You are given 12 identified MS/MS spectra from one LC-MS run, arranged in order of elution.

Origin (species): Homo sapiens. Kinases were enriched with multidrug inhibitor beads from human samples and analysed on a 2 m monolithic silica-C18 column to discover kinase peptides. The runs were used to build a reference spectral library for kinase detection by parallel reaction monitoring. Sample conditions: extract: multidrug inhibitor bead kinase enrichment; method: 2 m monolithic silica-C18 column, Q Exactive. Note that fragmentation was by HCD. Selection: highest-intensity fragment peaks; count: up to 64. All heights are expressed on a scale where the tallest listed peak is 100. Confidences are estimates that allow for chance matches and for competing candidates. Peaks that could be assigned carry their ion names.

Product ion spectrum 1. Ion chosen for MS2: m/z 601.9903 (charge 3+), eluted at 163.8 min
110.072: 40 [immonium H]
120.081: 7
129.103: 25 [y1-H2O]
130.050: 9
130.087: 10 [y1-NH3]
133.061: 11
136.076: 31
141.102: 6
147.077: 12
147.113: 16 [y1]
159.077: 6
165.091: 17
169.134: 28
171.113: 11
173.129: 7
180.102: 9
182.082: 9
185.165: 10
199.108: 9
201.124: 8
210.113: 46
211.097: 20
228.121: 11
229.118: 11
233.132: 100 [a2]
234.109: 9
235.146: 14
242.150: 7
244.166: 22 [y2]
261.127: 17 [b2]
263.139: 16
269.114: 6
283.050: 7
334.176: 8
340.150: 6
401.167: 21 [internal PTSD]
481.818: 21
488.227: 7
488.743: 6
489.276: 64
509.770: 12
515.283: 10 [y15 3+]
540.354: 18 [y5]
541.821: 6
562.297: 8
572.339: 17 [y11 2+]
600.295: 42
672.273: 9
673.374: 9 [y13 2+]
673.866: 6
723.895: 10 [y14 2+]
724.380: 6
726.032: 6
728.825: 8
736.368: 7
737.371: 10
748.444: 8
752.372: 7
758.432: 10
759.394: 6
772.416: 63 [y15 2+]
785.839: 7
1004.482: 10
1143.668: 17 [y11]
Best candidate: M[+15.9949]IPTSDPAANLHPAKPK
Confidence in the match: 0.90
Modified residues: oxidation on M1
From protein: DNA-dependent protein kinase catalytic subunit (PRKDC, P78527)
Measured neutral mass: 1802.949 Da

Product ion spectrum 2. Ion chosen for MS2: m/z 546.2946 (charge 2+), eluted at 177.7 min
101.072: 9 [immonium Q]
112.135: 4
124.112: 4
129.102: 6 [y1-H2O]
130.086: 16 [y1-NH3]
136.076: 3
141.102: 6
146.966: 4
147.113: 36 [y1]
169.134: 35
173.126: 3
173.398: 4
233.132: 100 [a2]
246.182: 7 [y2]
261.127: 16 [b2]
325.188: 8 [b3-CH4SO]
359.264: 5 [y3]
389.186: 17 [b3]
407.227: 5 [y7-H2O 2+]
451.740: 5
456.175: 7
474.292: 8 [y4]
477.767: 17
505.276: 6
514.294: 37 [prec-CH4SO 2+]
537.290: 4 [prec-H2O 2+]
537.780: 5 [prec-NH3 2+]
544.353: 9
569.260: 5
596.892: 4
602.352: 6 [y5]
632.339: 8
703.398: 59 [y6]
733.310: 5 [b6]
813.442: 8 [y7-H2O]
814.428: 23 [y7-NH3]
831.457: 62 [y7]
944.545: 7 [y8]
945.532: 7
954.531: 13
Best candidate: M[+15.9949]LQTQDLVK
Confidence in the match: 0.99
Modified residues: oxidation on M1
From protein: Delta(3,5)-Delta(2,4)-dienoyl-CoA isomerase, mitochondrial (ECH1, Q13011)
Measured neutral mass: 1090.575 Da

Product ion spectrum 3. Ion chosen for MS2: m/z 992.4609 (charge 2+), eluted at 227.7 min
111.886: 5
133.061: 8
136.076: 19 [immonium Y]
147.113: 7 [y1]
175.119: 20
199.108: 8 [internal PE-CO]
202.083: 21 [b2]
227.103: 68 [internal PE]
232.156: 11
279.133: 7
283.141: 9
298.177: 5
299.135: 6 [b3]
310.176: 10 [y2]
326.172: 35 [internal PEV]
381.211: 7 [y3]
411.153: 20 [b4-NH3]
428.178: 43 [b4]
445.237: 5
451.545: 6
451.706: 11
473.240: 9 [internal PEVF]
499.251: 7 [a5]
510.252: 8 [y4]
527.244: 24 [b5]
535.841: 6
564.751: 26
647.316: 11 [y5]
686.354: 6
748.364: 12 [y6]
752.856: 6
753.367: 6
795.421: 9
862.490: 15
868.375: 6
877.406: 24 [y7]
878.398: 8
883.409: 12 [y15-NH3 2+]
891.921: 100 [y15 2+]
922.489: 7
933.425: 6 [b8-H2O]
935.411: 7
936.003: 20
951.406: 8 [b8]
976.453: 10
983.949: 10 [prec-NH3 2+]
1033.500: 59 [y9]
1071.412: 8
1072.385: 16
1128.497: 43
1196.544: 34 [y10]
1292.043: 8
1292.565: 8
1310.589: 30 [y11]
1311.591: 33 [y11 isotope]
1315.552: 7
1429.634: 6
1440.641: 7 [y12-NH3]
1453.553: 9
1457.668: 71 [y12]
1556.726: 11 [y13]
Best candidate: SNPEVFNYGVETHEAYK
Confidence in the match: 0.99
Modified residues: none
From protein: Ribosyldihydronicotinamide dehydrogenase [quinone] (NQO2, P16083)
Measured neutral mass: 1982.907 Da

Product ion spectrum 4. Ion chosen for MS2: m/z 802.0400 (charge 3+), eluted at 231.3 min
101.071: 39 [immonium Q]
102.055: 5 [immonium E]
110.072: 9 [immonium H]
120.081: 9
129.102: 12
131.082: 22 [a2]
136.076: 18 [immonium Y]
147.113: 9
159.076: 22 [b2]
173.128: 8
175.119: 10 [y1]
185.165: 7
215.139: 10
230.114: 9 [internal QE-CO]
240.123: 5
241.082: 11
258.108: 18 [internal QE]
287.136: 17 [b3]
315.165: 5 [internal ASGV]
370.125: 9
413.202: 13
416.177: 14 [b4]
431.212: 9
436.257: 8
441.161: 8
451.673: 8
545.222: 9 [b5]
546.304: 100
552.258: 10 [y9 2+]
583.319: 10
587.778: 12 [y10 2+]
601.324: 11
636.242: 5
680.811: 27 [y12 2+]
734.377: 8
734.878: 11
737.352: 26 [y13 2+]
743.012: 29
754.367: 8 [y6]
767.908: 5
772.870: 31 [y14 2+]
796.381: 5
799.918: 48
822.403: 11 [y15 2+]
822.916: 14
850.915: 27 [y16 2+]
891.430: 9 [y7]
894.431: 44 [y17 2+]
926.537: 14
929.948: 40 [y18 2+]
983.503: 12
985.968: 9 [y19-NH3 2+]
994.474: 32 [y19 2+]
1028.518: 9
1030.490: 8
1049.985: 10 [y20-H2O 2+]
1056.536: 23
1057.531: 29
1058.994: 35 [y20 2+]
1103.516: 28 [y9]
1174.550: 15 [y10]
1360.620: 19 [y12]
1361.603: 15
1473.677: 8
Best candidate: SAQEEASGVALGEAPDHSYESLR with an M+1 precursor
Confidence in the match: 0.90
Modified residues: none
From protein: Delta(3,5)-Delta(2,4)-dienoyl-CoA isomerase, mitochondrial (ECH1, Q13011)
Measured neutral mass: 2403.098 Da (M+1 peak)

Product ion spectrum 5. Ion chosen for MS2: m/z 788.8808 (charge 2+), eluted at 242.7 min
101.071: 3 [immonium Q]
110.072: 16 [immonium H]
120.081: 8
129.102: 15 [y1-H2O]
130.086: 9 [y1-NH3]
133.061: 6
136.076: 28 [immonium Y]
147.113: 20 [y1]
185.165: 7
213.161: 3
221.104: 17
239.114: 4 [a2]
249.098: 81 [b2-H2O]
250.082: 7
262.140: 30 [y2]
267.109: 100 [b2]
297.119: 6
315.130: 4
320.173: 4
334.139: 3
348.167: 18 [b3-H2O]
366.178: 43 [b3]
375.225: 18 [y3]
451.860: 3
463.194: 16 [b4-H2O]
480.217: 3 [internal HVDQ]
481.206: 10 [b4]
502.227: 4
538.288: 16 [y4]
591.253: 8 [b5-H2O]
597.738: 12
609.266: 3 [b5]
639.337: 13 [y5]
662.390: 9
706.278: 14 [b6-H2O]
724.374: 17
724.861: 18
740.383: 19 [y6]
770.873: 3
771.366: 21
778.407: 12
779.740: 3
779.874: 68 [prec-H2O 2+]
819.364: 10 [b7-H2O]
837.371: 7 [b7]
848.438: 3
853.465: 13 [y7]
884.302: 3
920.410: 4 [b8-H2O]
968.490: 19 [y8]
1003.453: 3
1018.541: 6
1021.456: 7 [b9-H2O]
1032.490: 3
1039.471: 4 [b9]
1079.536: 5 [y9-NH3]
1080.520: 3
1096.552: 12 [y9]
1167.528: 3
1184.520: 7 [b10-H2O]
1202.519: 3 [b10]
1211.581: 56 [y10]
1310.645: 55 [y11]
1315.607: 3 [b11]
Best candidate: EHVDQDLTTYLDK
Confidence in the match: 0.99
Modified residues: none
From protein: Cyclin-dependent kinase 6 (CDK6, Q00534)
Measured neutral mass: 1575.747 Da

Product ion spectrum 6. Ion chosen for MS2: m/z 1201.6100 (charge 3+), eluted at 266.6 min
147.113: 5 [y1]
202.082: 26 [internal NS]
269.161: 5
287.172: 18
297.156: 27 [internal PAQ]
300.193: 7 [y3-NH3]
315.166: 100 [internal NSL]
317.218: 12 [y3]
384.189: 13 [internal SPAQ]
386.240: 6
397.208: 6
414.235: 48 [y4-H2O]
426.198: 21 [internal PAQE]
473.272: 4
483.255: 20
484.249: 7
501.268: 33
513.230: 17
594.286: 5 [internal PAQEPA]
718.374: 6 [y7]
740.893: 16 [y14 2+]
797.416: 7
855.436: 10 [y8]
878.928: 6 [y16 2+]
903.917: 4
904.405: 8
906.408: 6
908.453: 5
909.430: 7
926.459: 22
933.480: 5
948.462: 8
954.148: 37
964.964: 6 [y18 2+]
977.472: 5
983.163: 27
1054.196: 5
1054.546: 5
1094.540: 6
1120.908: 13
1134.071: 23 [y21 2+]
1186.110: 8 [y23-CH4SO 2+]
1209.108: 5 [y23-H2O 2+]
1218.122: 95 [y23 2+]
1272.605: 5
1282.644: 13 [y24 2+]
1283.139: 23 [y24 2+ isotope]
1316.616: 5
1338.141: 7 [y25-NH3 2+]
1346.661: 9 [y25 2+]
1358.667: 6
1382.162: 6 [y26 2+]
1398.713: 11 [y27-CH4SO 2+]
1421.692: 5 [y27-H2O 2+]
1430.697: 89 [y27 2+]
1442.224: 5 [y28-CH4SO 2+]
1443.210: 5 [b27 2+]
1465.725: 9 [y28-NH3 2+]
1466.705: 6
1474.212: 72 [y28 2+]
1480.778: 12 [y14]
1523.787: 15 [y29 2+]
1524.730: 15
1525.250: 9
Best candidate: NKNSLVSPAQEPAPLQTAM[+15.9949]EPQTTVVHNATDGIK
Confidence in the match: 0.90
Modified residues: oxidation on M19
From protein: Calcium/calmodulin-dependent protein kinase type II subunit gamma (CAMK2G, Q13555)
Measured neutral mass: 3601.808 Da

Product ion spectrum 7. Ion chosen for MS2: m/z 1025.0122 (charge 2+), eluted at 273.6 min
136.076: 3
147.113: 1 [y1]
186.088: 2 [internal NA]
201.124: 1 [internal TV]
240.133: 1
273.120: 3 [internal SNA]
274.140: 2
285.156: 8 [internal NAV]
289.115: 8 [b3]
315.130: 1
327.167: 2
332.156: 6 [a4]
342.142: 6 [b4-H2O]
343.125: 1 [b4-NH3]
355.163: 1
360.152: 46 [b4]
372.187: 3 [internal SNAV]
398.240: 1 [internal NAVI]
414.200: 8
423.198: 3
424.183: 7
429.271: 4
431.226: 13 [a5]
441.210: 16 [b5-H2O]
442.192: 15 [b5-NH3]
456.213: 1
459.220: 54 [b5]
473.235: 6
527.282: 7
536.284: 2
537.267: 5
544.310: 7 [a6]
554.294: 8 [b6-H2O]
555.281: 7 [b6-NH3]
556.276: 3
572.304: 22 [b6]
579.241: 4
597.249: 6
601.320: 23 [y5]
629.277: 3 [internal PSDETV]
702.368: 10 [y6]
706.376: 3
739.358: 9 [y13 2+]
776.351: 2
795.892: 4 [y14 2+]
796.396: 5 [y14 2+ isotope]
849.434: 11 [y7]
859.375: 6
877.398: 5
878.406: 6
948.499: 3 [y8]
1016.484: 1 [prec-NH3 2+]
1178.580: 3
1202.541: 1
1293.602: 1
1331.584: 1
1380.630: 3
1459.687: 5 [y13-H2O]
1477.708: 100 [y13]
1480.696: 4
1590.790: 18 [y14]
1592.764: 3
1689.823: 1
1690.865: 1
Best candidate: SSNAVIPSDETVFTPVEEK
Confidence in the match: 0.99
Modified residues: none
From protein: Mitogen-activated protein kinase kinase kinase 1 (MAP3K1, Q13233)
Measured neutral mass: 2048.010 Da

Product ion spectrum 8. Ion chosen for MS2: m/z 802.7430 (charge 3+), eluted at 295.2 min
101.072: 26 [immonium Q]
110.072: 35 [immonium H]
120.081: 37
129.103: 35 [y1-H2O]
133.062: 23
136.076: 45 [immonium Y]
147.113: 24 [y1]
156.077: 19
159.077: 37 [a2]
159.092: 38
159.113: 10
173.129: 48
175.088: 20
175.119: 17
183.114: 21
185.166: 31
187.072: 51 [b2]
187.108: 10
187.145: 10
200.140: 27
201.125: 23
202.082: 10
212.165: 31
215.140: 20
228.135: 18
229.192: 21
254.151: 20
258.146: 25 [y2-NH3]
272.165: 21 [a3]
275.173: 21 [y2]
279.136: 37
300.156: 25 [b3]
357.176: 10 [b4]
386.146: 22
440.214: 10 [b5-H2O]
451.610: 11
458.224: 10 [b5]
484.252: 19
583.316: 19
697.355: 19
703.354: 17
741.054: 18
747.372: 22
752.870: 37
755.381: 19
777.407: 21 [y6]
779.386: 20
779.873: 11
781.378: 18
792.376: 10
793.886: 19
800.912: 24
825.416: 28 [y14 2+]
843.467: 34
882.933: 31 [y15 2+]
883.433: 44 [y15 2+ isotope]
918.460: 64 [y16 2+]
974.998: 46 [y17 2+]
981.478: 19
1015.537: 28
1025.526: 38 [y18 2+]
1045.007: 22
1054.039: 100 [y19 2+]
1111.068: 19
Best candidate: DAIGTLADSVGHHLNQPEYIQK
Confidence in the match: 0.90
Modified residues: none
From protein: Transportin-2 (TNPO2, O14787)
Measured neutral mass: 2405.207 Da

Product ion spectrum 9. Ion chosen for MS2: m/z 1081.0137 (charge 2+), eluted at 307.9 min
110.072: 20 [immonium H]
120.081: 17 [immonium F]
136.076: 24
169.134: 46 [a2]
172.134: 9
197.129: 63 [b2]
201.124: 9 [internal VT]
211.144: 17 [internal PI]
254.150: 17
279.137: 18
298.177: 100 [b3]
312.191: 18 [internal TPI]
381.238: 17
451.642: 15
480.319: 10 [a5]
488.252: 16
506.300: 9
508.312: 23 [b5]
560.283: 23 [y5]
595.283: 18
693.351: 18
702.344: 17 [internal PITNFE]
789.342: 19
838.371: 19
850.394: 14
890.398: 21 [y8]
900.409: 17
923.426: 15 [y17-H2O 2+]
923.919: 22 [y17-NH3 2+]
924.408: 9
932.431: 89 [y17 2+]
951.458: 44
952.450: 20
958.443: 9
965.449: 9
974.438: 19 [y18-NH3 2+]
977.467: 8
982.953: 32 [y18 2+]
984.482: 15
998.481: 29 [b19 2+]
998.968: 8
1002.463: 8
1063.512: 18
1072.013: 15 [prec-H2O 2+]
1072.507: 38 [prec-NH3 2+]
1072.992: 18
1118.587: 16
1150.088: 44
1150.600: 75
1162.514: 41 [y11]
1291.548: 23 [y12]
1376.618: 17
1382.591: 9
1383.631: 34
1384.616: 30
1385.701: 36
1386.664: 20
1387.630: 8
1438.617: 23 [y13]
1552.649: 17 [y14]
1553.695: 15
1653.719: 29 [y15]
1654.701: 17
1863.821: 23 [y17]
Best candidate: PVTPITNFEGSQSQDHSGIF
Confidence in the match: 0.99
Modified residues: none
From protein: STE20-related kinase adapter protein alpha (STRADA, Q7RTN6)
Measured neutral mass: 2160.013 Da

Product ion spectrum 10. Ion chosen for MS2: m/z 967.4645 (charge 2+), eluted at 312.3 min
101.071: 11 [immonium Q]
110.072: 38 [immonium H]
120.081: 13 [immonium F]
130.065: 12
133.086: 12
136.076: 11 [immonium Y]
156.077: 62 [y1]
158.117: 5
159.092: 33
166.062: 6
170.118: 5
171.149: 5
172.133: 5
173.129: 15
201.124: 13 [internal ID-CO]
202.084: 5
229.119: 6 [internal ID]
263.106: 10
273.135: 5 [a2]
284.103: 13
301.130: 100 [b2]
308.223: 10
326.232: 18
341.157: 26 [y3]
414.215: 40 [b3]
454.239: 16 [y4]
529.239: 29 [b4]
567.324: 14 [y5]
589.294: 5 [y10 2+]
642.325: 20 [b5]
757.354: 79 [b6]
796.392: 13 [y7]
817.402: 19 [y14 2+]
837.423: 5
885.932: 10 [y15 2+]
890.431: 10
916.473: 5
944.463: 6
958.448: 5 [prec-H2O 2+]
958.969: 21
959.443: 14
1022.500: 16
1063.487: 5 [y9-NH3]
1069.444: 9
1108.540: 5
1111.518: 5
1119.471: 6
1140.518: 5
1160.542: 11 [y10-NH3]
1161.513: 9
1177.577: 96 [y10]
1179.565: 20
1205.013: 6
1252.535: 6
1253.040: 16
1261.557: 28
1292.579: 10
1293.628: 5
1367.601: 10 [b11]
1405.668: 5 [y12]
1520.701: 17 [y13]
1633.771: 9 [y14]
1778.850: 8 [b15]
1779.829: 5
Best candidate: YHIDLDPHFNDILGQH
Confidence in the match: 0.99
Modified residues: none
From protein: Casein kinase II subunit alpha' (CSNK2A2, P19784)
Measured neutral mass: 1932.914 Da

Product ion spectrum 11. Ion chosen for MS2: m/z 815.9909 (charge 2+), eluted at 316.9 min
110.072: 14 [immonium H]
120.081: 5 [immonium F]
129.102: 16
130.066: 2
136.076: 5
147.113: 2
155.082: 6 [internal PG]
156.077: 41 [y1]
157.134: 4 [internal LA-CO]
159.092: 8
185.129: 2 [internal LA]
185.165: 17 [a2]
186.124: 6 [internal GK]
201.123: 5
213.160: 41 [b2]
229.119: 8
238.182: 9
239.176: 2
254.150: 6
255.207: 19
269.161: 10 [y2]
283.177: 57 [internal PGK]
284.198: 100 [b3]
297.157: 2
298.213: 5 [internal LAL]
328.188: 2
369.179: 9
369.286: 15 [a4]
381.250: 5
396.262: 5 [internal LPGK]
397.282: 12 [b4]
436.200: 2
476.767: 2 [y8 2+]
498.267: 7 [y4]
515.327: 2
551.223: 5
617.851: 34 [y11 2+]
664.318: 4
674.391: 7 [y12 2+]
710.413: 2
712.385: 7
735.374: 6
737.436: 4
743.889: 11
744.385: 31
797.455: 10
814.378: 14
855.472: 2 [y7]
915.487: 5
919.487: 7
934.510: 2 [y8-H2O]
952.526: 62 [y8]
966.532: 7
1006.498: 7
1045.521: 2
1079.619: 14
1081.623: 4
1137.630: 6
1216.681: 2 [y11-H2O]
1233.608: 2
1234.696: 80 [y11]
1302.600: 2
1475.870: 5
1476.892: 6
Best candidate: VLALPGKPPFLTQLH
Confidence in the match: 0.99
Modified residues: none
From protein: Protein kinase C beta type (PRKCB, P05771)
Measured neutral mass: 1629.967 Da

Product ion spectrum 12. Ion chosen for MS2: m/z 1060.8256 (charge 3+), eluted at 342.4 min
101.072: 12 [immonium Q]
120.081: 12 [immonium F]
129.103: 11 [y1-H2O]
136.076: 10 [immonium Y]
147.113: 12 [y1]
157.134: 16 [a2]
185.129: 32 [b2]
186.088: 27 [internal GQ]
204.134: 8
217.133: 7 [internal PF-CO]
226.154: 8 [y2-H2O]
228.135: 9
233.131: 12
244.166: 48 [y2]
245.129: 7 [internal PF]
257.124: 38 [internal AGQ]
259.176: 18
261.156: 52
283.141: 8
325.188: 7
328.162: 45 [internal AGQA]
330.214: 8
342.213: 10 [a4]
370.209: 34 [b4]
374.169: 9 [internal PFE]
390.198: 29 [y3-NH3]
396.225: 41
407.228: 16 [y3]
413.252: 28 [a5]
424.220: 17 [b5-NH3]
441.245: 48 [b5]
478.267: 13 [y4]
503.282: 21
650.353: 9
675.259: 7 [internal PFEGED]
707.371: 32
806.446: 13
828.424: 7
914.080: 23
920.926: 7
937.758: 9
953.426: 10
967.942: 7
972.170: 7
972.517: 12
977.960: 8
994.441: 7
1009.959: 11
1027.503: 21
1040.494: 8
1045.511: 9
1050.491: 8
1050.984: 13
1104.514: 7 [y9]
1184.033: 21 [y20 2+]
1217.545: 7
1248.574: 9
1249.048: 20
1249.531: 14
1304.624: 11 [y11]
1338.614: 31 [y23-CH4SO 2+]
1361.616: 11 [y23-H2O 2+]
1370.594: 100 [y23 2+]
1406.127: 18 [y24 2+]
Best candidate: LAGQAPFEGEDEDELFQSIM[+15.9949]EHNVAYPK
Confidence in the match: 0.90
Modified residues: oxidation on M20
From protein: Protein kinase C beta type (PRKCB, P05771)
Measured neutral mass: 3179.455 Da